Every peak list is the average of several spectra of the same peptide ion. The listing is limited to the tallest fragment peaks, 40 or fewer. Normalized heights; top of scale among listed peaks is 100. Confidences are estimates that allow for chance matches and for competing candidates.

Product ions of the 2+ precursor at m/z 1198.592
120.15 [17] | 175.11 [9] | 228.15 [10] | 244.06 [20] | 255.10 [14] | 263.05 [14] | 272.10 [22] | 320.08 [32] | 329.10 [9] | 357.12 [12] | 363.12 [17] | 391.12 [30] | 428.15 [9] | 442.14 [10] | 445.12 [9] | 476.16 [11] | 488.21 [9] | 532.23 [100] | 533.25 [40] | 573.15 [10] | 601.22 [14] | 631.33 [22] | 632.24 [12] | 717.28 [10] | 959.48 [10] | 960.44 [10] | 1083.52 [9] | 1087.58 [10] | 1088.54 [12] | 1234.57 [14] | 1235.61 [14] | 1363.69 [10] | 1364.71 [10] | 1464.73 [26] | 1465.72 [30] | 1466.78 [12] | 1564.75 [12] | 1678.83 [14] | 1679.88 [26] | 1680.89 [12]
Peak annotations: {"y1": 175.11, "y2": 272.10, "y4": 532.23, "y5": 631.33, "y8": 959.48, "y9": 1088.54, "y10": 1235.61, "y12": 1465.72, "y13": 1564.75, "y14": 1679.88, "b2": 263.05, "b3": 320.08, "b4": 391.12, "b7": 717.28, "y2-NH3": 255.10, "b6-NH3": 601.22, "a4": 363.12, "a5": 476.16, "y4 M+1": 533.25, "y5 M+1": 632.24, "y12 M+1": 1466.78, "y14 M+1": 1680.89}
Possible identities:
* FDGAINVDVTEFQ[Deamidated]TNLVPYPR [possible, 60%]
* FDGAINVDVTEFQTN[Deamidated]LVPYPR [possible, 40%]
Too few site-determining ions to place the modification firmly.

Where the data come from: The sample was obtained from Zea mays. Frag. method: HCD. Fragment masses are of low resolution, good to about 0.5 m/z.